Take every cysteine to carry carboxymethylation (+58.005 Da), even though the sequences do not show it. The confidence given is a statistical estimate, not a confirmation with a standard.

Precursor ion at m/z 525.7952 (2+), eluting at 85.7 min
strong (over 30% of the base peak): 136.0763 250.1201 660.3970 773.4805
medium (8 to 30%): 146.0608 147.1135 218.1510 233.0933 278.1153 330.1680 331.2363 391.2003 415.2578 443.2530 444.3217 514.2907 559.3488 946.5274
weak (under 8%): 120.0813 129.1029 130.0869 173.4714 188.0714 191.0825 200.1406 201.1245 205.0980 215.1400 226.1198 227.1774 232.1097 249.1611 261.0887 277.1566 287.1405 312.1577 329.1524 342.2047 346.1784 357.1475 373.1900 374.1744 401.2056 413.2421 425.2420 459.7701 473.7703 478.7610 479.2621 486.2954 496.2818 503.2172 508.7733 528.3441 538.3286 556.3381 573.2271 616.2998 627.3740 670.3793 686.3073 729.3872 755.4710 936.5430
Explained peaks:
129.1029  y1-H2O
130.0869  y1-NH3
136.0763  Y immonium
147.1135  y1
200.1406  y2-H2O
201.1245  y2-NH3
215.1400  internal LT
218.1510  y2
227.1774  internal IL
249.1611  internal YL-CO
250.1201  a2
261.0887  b2-NH3
277.1566  internal YL
278.1153  b2
312.1577  internal LTD-H2O
330.1680  internal LTD
331.2363  y3
342.2047  internal DIL
373.1900  b3-H2O
374.1744  b3-NH3
391.2003  b3
413.2421  internal DILA
443.2530  internal LTDI
444.3217  y4
459.7701  y8-H2O²⁺
559.3488  y5
660.3970  y6
755.4710  y7-H2O
773.4805  y7
936.5430  y8
Proposed peptide: NYLTDILAK
ID confidence: 99%
Elemental formula: C48H79N11O15; Cleavages seen: 8 of 8; Measured neutral mass: 1049.576 Da; Residues the ladder does not order: none

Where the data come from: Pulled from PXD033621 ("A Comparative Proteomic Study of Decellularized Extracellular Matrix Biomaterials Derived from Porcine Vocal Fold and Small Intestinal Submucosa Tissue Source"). The sample analysed here came from Sus scrofa. Conditions of this sample: material: vocal fold; treatment: decellularized. The proteins were cleaved with trypsin. The peptides were measured on Orbitrap Fusion.